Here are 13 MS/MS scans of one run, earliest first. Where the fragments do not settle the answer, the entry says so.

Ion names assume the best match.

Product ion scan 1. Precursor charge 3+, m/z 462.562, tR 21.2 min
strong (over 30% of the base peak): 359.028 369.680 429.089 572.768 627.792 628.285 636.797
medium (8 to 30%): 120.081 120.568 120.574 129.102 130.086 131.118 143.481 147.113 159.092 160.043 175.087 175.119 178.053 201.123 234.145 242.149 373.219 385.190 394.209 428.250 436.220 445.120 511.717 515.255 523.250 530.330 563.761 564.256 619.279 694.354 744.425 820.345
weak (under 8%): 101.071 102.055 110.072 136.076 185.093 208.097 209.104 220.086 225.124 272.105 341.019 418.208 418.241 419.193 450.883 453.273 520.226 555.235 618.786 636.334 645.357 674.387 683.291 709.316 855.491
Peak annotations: 147.113 [y1 +K], 234.145 [y2 +S], 436.220 [y3 +W[Oxidation]], 515.255 [y7²⁺], 572.768 [y8²⁺ +D], 636.797 [y9²⁺ +Q], 242.149 [b2 +LQ], 129.102 [y1-H2O], 130.086 [y1-NH3], 418.208 [y3-H2O], 419.193 [y3-NH3], 563.761 [y8-H2O²⁺], 564.256 [y8-NH3²⁺], 627.792 [y9-H2O²⁺], 628.285 [y9-NH3²⁺], 225.124 [b2-NH3], 101.071 [imm. Q], 110.072 [imm. H], 159.092 [imm. W]
Best hit: LQDNWRHW[Oxidation]SK
Probability correct: 70%
Other contenders: n/a

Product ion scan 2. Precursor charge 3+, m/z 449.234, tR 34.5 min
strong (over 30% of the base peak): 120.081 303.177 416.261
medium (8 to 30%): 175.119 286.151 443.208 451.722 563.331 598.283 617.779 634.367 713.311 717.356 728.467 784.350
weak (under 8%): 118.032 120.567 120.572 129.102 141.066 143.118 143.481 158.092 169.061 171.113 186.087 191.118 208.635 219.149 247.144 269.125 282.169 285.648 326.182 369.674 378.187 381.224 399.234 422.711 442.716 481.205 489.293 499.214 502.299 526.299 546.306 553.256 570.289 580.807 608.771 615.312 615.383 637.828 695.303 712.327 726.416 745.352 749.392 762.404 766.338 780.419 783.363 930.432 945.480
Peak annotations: 175.119 [y1 +R], 303.177 [y2 +Q], 416.261 [y3 +L], 208.635 [y3²⁺], 563.331 [y4 +F], 282.169 [y4²⁺], 634.367 [y5 +A], 749.392 [y6 +D], 945.480 [y8 +D[Dehydrated]V], 580.807 [y10²⁺ +SK], 637.828 [y11²⁺ +N], 186.087 [b2 +AN], 712.327 [b7], 783.363 [b8 +A], 930.432 [b9 +F], 286.151 [y2-NH3], 399.234 [y3-NH3], 546.306 [y4-NH3], 169.061 [b2-NH3], 481.205 [b5-NH3], 695.303 [b7-NH3], 766.338 [b8-NH3], 158.092 [a2], 120.081 [imm. F]
Best hit: ANSKD[Dehydrated]VDAFLQR
Probability correct: 60%
Other contenders: ANSKDVD[Dehydrated]AFLQR, 25%
The doubt is over which residue is modified.
Species: Caenorhabditis elegans

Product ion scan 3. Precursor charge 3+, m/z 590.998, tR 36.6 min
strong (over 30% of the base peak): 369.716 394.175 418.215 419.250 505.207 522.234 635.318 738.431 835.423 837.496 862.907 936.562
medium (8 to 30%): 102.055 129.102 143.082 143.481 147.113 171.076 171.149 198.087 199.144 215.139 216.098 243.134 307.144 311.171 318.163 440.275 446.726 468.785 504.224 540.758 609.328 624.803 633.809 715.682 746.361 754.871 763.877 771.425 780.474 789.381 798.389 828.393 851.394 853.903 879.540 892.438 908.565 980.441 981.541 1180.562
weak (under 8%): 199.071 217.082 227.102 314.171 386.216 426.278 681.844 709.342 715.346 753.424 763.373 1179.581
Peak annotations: 147.113 [y1 +K], 609.328 [y5], 835.423 [y7 +PE], 418.215 [y7²⁺], 738.431 [b6], 369.716 [b6²⁺], 837.496 [b7 +V], 419.250 [b7²⁺], 936.562 [b8 +V], 468.785 [b8²⁺], 129.102 [y1-H2O], 771.425 [y7-CH4SO], 386.216 [y7-CH4SO²⁺], 908.565 [a8], 102.055 [imm. E]
Best hit: KIRPAD[Carbamidomethyl]VVPETIM[Oxidation]TK
Probability correct: 15%
Other contenders: K[Carbamidomethyl]IRPADVVPETIM[Oxidation]TK, 15%; [Carbamidomethyl]-KIRPADVVPETIM[Oxidation]TK, 5%
The doubt is over which residue is modified.

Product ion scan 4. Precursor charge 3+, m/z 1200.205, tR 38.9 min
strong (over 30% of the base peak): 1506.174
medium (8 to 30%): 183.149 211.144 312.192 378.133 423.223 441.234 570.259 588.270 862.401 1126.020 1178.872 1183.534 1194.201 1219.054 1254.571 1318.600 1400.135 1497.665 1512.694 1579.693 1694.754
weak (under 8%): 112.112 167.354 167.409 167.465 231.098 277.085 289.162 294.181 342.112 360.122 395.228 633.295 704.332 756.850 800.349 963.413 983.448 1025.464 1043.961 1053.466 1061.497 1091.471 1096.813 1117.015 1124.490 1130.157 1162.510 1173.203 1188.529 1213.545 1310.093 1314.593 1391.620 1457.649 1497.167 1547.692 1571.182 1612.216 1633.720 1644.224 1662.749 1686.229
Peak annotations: 289.162 [y2 +NR], 633.295 [y5 +NTE], 704.332 [y6 +A], 862.401 [y8 +GT], 1025.464 [y9 +Y], 1213.545 [y11 +ST], 1314.593 [y12 +T], 1512.694 [y14 +PT], 756.850 [y14²⁺], 983.448 [y18²⁺], 1061.497 [y19²⁺ +R], 1126.020 [y20²⁺ +E], 1183.534 [y21²⁺ +D], 1219.054 [y22²⁺ +A], 1254.571 [y23²⁺ +A], 1318.600 [y24²⁺ +Q], 1400.135 [y25²⁺ +Y], 1457.649 [y26²⁺ +D], 1506.174 [y27²⁺ +P], 1579.693 [y28²⁺ +M[Oxidation]], 1644.224 [y29²⁺ +E], 1130.157 [y30³⁺ +T], 211.144 [b2 +[Delta:H(2)C(2)]-AL], 312.192 [b3 +T], 441.234 [b4 +E], 588.270 [b5 +M[Oxidation]], 800.349 [b7 +PD], 963.413 [b8 +Y], 1091.471 [b9 +Q], 1162.510 [b10 +A], 1633.720 [b14], 1043.961 [b18²⁺], 1117.015 [y20-H2O²⁺], 1310.093 [y24-NH3²⁺], 1391.620 [y25-NH3²⁺], 1497.167 [y27-H2O²⁺], 1497.665 [y27-NH3²⁺], 1547.692 [y28-CH4SO²⁺], 1571.182 [y28-NH3²⁺], 1612.216 [y29-CH4SO²⁺], 1686.229 [y30-NH3²⁺], 294.181 [b3-H2O], 423.223 [b4-H2O], 570.259 [b5-H2O], 183.149 [a2], 1178.872 [precursor-CH4SO³⁺], 1194.201 [precursor-H2O³⁺], 231.098 [int. TE], 277.085 [int. EM[Oxidation]], 360.122 [int. M[Oxidation]PD], 378.133 [int. TEM[Oxidation]]
Best hit: [Delta:H(2)C(2)]-ALTEM[Oxidation]PDYQAADERPNNQPTTSTYGTANTENR
Probability correct: 90%
Other contenders: n/a
Theoretical neutral mass: 3597.5914 Da
Explained intensity: 91%
Species: Caenorhabditis elegans

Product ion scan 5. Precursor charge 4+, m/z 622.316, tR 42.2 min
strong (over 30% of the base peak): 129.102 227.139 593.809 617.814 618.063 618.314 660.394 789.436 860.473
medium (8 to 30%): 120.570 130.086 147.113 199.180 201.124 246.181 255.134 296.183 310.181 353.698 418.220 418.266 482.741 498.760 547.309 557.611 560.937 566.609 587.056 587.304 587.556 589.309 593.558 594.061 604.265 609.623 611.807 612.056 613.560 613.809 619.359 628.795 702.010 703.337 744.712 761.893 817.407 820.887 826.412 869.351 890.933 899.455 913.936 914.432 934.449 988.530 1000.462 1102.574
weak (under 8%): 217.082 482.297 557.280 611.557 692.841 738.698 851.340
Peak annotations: 147.113 [y1 +K], 246.181 [y2 +V], 418.266 [y4 +AT], 547.309 [y5 +E], 660.394 [y6 +I], 789.436 [y7 +E], 860.473 [y8 +A], 988.530 [y9 +Q], 1102.574 [y10 +N], 761.893 [y13²⁺ +YEK], 826.412 [y14²⁺ +E], 890.933 [y15²⁺ +E], 934.449 [y16²⁺ +S], 702.010 [y18³⁺ +VH], 744.712 [y19³⁺ +K], 587.056 [y20⁴⁺ +L], 255.134 [b2 +[Delta:H(2)C(2)]-DL], 482.297 [b4 +KV], 619.359 [b5 +H], 310.181 [b5²⁺], 353.698 [b6²⁺ +S], 418.220 [b7²⁺ +E], 482.741 [b8²⁺ +E], 628.795 [b10²⁺ +YE], 692.841 [b11²⁺ +K], 566.609 [b14³⁺ +NQA], 913.936 [b15²⁺ +E], 609.623 [b15³⁺], 129.102 [y1-H2O], 130.086 [y1-NH3], 201.124 [y4-NH3²⁺], 227.139 [a2], 617.814 [precursor-H2O⁴⁺], 618.063 [precursor-NH3⁴⁺], 217.082 [int. SE], 587.304 [y20⁴⁺+i], 587.556 [y20⁴⁺+2i], 618.314 [precursor-NH3⁴⁺+i], 914.432 [b15²⁺+i]
Best hit: [Delta:H(2)C(2)]-DLKVHSEEYEKNQAEIEATVK
Probability correct: 80%
Other contenders: n/a

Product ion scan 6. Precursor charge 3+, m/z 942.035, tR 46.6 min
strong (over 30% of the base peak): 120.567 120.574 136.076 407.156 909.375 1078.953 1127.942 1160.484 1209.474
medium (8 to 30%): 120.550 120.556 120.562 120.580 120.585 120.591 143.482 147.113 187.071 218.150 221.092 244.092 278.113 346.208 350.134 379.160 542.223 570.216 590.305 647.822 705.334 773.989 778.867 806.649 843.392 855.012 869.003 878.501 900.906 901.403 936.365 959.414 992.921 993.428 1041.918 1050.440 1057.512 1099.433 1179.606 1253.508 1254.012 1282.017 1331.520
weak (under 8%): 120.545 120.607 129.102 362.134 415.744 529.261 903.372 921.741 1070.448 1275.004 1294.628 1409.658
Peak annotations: 147.113 [y1 +K], 218.150 [y2 +A], 346.208 [y3 +Q], 415.744 [y7²⁺], 1179.606 [y10 +SFD], 590.305 [y10²⁺], 1294.628 [y11 +D], 647.822 [y11²⁺], 1409.658 [y12 +D], 705.334 [y12²⁺], 778.867 [y13²⁺ +F], 843.392 [y14²⁺ +E], 900.906 [y15²⁺ +D], 1041.918 [y17²⁺ +S[Phospho]D], 1099.433 [y18²⁺ +D], 1127.942 [y19²⁺ +G], 1209.474 [y20²⁺ +Y], 221.092 [b2 +YG], 278.113 [b3 +G], 407.156 [b4 +E], 570.216 [b5 +Y], 129.102 [y1-H2O], 992.921 [y17-H3PO4²⁺], 1050.440 [y18-H3PO4²⁺], 1078.953 [y19-H3PO4²⁺], 1160.484 [y20-H3PO4²⁺], 1253.508 [y22-H3PO4²⁺], 1282.017 [y23-H3PO4²⁺], 379.160 [a4], 542.223 [a5], 909.375 [precursor-H3PO4³⁺], 936.365 [precursor-NH3³⁺], 187.071 [int. GE], 244.092 [int. GGE], 350.134 [int. GEY], 136.076 [imm. Y], 901.403 [y15²⁺+i], 993.428 [y17-H3PO4²⁺+i], 1254.012 [y22-H3PO4²⁺+i]
Best hit: YGGEYGDS[Phospho]DDEFDDSFDRQSIQAK
Probability correct: 98%
Other contenders: n/a
Theoretical neutral mass: 2823.0821 Da
Explained intensity: 73%
Species: Caenorhabditis elegans

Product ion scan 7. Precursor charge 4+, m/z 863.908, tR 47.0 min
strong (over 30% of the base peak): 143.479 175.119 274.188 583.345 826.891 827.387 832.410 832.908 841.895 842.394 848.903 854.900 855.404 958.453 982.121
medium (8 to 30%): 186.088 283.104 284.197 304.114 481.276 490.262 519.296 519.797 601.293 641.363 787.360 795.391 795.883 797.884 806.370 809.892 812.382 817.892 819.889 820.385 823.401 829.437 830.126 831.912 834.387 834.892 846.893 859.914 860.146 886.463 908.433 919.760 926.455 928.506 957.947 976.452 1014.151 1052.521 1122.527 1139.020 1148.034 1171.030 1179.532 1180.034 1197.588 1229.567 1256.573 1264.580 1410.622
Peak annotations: 175.119 [y1 +R], 274.188 [y2 +V], 519.296 [y10²⁺], 583.345 [y11²⁺ +K], 957.947 [y17²⁺], 1179.532 [y21²⁺], 1264.580 [y23²⁺ +AV], 982.121 [y27³⁺], 186.088 [b2 +NA], 283.104 [b3 +N[Ammonia-loss]], 812.382 [b8], 1171.030 [y21-NH3²⁺], 908.433 [b9-NH3], 284.197 [int. IAV], 304.114 [int. STD], 519.797 [y10²⁺+i], 958.453 [y17²⁺+i], 1180.034 [y21²⁺+i]
Best hit: NAN[Ammonia-loss]LISTDIAVDNDVNM[Oxidation]EEDDKPGPSRPATVR
Probability correct: 35%
Other contenders: n/a

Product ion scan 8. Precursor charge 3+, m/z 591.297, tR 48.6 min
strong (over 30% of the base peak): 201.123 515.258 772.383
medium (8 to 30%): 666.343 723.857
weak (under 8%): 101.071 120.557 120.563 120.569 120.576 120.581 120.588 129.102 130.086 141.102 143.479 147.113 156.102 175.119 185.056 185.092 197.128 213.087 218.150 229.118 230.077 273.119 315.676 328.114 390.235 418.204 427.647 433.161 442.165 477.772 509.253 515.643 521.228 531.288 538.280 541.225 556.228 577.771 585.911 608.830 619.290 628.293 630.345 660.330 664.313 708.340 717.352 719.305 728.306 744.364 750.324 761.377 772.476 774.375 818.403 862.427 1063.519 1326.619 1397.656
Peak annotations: 147.113 [y1 +K], 218.150 [y2 +A], 390.235 [y4 +TA], 608.830 [y10²⁺], 666.343 [y11²⁺ +D], 723.857 [y12²⁺ +D], 772.383 [y13²⁺ +P], 515.258 [y13³⁺], 229.118 [b2 +DI], 556.228 [b5 +PDD], 129.102 [y1-H2O], 130.086 [y1-NH3], 201.123 [a2], 185.092 [int. PD-CO], 213.087 [int. PD], 328.114 [int. PDD]
Best hit: DIPDDEIE[Carbamidomethyl]REITAAK
Probability correct: 25%
Other contenders: DIPDDEIERE[Carbamidomethyl]ITAAK, 25%; DIPDDE[Carbamidomethyl]IEREITAAK, 20%
The doubt is over which residue is modified.

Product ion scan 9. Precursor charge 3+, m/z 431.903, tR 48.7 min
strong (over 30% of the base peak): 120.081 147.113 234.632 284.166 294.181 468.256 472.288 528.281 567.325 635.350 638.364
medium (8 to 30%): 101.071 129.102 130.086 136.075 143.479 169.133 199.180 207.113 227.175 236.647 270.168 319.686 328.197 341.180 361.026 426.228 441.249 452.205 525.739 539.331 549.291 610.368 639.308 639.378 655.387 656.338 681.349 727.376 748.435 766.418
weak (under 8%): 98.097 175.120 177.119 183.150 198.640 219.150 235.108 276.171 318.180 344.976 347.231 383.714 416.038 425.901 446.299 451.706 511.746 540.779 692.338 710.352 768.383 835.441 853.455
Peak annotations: 147.113 [y1 +K], 294.181 [y2 +F], 441.249 [y3 +F], 528.281 [y4 +S], 656.338 [y5 +Q], 727.376 [y6 +A], 549.291 [y9²⁺ +RDV], 177.119 [b3²⁺ +[Delta:H(2)C(2)]-AVR], 468.256 [b4 +D], 234.632 [b4²⁺], 567.325 [b5 +V], 284.166 [b5²⁺], 638.364 [b6 +A], 319.686 [b6²⁺], 766.418 [b7 +Q], 383.714 [b7²⁺], 853.455 [b8 +S], 129.102 [y1-H2O], 130.086 [y1-NH3], 276.171 [y2-H2O], 639.308 [y5-NH3], 710.352 [y6-NH3], 540.779 [y9-NH3²⁺], 835.441 [b8-H2O], 169.133 [a2], 539.331 [a5], 610.368 [a6], 425.901 [precursor-H2O³⁺], 426.228 [precursor-NH3³⁺], 207.113 [int. SF-CO], 235.108 [int. SF], 101.071 [imm. Q], 120.081 [imm. F]
Best hit: [Delta:H(2)C(2)]-AVRDVAQSFFK
Probability correct: 85%
Other contenders: n/a
Theoretical neutral mass: 1292.6877 Da
Explained intensity: 71%
Species: Caenorhabditis elegans

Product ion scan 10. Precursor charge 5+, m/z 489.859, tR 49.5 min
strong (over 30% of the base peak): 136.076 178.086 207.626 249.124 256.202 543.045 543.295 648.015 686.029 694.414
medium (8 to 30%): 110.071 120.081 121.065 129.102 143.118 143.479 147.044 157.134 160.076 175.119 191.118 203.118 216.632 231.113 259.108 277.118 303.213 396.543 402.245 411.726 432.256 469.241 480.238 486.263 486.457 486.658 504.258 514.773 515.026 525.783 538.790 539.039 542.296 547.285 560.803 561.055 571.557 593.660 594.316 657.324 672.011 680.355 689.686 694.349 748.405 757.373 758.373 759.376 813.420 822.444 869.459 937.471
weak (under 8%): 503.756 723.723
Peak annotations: 175.119 [y1 +R], 303.213 [y2 +K], 432.256 [y3 +E], 216.632 [y3²⁺], 547.285 [y4 +D], 694.349 [y5 +F], 822.444 [y6 +K], 411.726 [y6²⁺], 937.471 [y7 +D], 469.241 [y7²⁺], 525.783 [y8²⁺ +I], 594.316 [y9²⁺ +H], 396.543 [y9³⁺], 593.660 [y14³⁺], 648.015 [y15³⁺ +Y], 686.029 [y16³⁺ +N], 723.723 [y17³⁺ +L], 277.118 [b2 +[Acetyl]-YA], 672.011 [b16³⁺], 207.626 [y3-H2O²⁺], 259.108 [b2-H2O], 178.086 [a1], 249.124 [a2], 486.457 [precursor-NH3⁵⁺], 110.071 [imm. H], 120.081 [imm. F], 136.076 [imm. Y], 486.658 [precursor-NH3⁵⁺+i]
Best hit: [Acetyl]-YALNYQRPPLHIDKFDEKR
Probability correct: 85%
Other contenders: n/a
Theoretical neutral mass: 2444.2601 Da
Explained intensity: 52%
Species: Caenorhabditis elegans

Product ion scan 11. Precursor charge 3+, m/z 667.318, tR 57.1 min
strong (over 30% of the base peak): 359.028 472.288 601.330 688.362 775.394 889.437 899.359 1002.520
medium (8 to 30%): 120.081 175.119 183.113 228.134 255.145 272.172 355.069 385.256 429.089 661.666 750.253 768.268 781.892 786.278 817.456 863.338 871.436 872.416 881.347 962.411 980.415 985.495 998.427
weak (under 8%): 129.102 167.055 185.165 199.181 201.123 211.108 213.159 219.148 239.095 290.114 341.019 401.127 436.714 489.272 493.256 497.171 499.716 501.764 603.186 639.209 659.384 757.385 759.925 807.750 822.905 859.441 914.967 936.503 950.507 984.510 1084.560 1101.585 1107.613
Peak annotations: 175.119 [y1 +R], 272.172 [y2 +P], 385.256 [y3 +L], 472.288 [y4 +S], 601.330 [y5 +E], 688.362 [y6 +S], 775.394 [y7 +S], 889.437 [y8 +N], 1002.520 [y9 +L], 501.764 [y9²⁺], 1101.585 [y10 +V], 290.114 [b2 +SW[Oxidation]], 639.209 [b5 +M[Oxidation]SD], 786.278 [b6 +F], 899.359 [b7 +I], 998.427 [b8 +V], 255.145 [y2-NH3], 228.134 [y4-NH3²⁺], 757.385 [y7-H2O], 872.416 [y8-NH3], 436.714 [y8-NH3²⁺], 984.510 [y9-H2O], 985.495 [y9-NH3], 493.256 [y9-NH3²⁺], 1084.560 [y10-NH3], 768.268 [b6-H2O], 881.347 [b7-H2O], 980.415 [b8-H2O], 183.113 [int. SL-H2O], 185.165 [int. IV-CO], 201.123 [int. SL], 213.159 [int. IV], 497.171 [int. M[Oxidation]SDF], 120.081 [imm. F]
Best hit: SW[Oxidation]M[Oxidation]SDFIVLNSSESLPR
Probability correct: 75%
Other contenders: n/a

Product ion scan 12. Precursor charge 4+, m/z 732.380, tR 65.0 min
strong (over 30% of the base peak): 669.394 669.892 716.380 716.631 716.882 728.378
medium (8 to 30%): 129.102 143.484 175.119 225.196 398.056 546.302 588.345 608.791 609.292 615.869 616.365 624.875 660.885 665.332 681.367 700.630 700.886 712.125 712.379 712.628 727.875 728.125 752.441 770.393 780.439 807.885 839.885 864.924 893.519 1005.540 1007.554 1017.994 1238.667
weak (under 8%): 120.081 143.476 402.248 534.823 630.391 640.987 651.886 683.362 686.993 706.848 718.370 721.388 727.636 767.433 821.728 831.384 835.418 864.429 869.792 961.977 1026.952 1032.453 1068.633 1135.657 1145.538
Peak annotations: 175.119 [y1 +R], 546.302 [y5], 683.362 [y6 +H], 770.393 [y7 +S], 1032.453 [y9 +DM[Oxidation]], 1145.538 [y10 +L], 608.791 [y11²⁺ +A], 665.332 [y12²⁺ +I], 839.885 [y14²⁺ +WM[Dioxidation]], 681.367 [b6], 780.439 [b7 +V], 893.519 [b8 +I], 1007.554 [b9 +N], 1135.657 [b10 +K], 624.875 [b11²⁺ +L], 1005.540 [b17²⁺], 807.885 [y14-CH4SO²⁺], 615.869 [b11-H2O²⁺], 616.365 [b11-NH3²⁺], 752.441 [a7], 716.380 [precursor-CH4SO⁴⁺], 727.875 [precursor-H2O⁴⁺], 728.125 [precursor-NH3⁴⁺], 609.292 [y11²⁺+i], 716.631 [precursor-CH4SO⁴⁺+i], 716.882 [precursor-CH4SO⁴⁺+2i], 728.378 [precursor-NH3⁴⁺+i]
Best hit: RPIEANVINKLWM[Dioxidation]IALDM[Oxidation]SHGINSR
Probability correct: 50%
Other contenders: RPIEANVINKLW[Dioxidation]MIALDM[Oxidation]SHGINSR, 40%
The doubt is over which residue is modified.
Species: Caenorhabditis elegans

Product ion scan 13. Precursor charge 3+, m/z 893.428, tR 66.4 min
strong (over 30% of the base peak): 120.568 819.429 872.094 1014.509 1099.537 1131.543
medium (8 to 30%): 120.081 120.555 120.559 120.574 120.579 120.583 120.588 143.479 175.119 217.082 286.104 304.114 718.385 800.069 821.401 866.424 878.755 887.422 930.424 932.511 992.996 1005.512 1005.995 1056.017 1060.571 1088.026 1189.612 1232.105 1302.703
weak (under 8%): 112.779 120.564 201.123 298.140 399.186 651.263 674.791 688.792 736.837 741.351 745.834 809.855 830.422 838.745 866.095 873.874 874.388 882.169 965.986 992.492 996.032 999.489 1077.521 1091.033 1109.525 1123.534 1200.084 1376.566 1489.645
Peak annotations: none made
Best hit: no reliable match

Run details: Origin (species): Caenorhabditis elegans. Recorded for this sample: treatment: BS3 cross-linking; dose: 0.5 mM BS3; extract: in-gel trypsin digest of cross-linked bands. Peptides were produced with trypsin as the protease. The spectra were recorded on Orbitrap Ascend.